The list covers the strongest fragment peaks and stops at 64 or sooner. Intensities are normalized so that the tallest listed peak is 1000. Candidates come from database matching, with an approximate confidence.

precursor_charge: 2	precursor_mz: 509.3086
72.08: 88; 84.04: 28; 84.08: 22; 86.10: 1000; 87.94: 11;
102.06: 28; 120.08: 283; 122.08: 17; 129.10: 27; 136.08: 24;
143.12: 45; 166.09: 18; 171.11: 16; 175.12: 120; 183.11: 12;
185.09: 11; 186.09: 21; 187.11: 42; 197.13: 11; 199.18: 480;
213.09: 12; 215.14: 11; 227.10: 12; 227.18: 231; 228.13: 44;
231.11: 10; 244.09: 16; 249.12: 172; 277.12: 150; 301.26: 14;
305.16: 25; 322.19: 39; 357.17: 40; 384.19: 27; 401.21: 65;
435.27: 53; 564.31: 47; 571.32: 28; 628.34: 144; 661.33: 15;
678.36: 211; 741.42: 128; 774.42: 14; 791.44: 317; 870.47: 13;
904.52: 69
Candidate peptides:
  ILLNEIFR: almost certain, 99%
Modified residues: none | Precursor error: +0.8 ppm
Fragment matches:
ion	m/z
E-H2O immonium	84.04
L/I immonium	86.10
E immonium	102.06
F immonium	120.08
y1+	175.12
a2+	199.18
b2+	227.18
int LN	228.13
int NE	244.09
y2-NH3+	305.16
y2+	322.19
int LNE	357.17
y3+	435.27
y4+	564.31
y5-NH3+	661.33
y5+	678.36
y6+	791.44
y7+	904.52

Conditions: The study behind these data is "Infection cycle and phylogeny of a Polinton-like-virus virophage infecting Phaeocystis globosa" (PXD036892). Sample details: method: Q Exactive HF. The digesting enzyme was trypsin. Peptide fragmentation: HCD.